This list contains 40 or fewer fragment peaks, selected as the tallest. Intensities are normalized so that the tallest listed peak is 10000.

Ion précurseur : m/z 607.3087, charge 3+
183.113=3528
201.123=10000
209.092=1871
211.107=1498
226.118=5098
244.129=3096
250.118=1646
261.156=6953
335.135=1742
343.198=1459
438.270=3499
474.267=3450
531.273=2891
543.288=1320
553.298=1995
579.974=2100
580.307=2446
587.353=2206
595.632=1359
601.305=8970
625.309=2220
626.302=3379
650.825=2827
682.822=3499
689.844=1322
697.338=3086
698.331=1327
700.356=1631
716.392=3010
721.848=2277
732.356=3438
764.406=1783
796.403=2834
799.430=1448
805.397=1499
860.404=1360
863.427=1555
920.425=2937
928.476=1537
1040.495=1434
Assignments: y2 261.16, y4 474.27, y5 587.35, y6 716.39, y7 863.43, y10 2+ 625.31, y11 2+ 682.82, y12 2+ 732.36, y13 2+ 796.40, y13 3+ 531.27, y2-NH3 244.13, y3-NH3 343.20, y7-CH4SO 799.43, y8-CH4SO 928.48, y11-CH4SO 2+ 650.83, y12-CH4SO 2+ 700.36, y13-CH4SO 2+ 764.41, b2-H2O 211.11, b4-H2O 438.27, b5-H2O 553.30, b12-H2O 2+ 721.85, a2 201.12, precursor-H2O 3+ 601.31
Best candidate: EVKVDKEEM(+15.99)ELNVNK
ID confidence: 0.99
Theoretical neutral mass: 1818.9033 Da
Precursor error: +0.5 ppm
Explained intensity: 66%
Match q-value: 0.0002
Organism: Chlorobaculum tepidum
Observed mass: 1818.904 Da
Stretches of unproven order: E1-V2, K6-E8, N12-V13, N14-K15

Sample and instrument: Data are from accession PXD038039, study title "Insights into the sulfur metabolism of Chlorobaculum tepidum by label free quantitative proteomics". The material is from Chlorobaculum tepidum TLS. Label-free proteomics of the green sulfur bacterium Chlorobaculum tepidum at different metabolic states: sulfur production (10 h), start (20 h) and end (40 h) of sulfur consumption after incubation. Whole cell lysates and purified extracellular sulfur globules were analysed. Recorded for this sample: material: extracellular sulfur globules; time: 40 hours post incubation. The proteins underwent trypsin digestion. Fragment ions were generated by HCD.